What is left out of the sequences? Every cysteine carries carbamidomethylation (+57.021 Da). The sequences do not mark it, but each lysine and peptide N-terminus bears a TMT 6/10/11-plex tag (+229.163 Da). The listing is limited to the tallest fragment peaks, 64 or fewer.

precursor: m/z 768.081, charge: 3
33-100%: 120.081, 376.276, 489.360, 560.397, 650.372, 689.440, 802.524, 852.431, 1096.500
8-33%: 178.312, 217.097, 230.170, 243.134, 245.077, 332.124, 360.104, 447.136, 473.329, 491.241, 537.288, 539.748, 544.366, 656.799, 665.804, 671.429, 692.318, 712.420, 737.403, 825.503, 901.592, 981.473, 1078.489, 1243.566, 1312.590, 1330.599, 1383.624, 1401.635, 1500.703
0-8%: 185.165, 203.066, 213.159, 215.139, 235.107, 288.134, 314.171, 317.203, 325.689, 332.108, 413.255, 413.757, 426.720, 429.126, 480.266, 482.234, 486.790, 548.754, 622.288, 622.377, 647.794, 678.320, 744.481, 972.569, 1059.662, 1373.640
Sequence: SYGLSDEDFSAVIEALK
Conf.: 99%
Modified residues: only the fixed ones
Elemental formula: C98[13C]8H166N20[15N]2O34
Matched intensity: 79%
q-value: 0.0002
Observed mass: 2301.221 Da
Peak assignments:
ion	m/z
b8+	1096.50
y1+	376.28
y4+	689.44
y2+	489.36
y5+	802.52
y3+	560.40
b4+	650.37
imm F	120.08
b6+	852.43
b7+	981.47
b11+	1401.64
b5+	737.40
y6+	901.59
b10-H2O+	1312.59
internal SDED	447.14
cleaved tag	230.17
internal DE	245.08
internal FS-H2O	217.10
b3+	537.29
b10+	1330.60
b12+	1500.70
b9+	1243.57
b11-H2O+	1383.62
y4-H2O+	671.43
b8-H2O+	1078.49
internal DED	360.10
internal IE	243.13
internal FS	235.11
b2+	480.27
internal VI-CO	185.17
internal VI	213.16
internal SD	203.07
y8+	1059.66
a11+	1373.64
internal IE-CO	215.14
a4+	622.38
internal IEA	314.17
b1+	317.20
internal SDE	332.11
Likely co-fragmented peptide: NAPSIIFIDEIDSIAPK, charge 3, m/z 767.78; its peaks: y2+ 473.33, y3+ 544.37, b5+ 712.42, y5+ 744.48, b6+ 825.50, b7+ 972.57

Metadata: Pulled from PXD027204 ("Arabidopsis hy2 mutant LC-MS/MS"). Derived from Arabidopsis thaliana. Conditions of this sample: strain: Col-4; material: seedlings; genotype: wild type; medium: half-strength Murashige and Skoog, 1% sucrose, agar; fraction: 5. Proteolysis was carried out with trypsin. For these measurements the instrument was Orbitrap Fusion Lumos and fragmentation was done by HCD.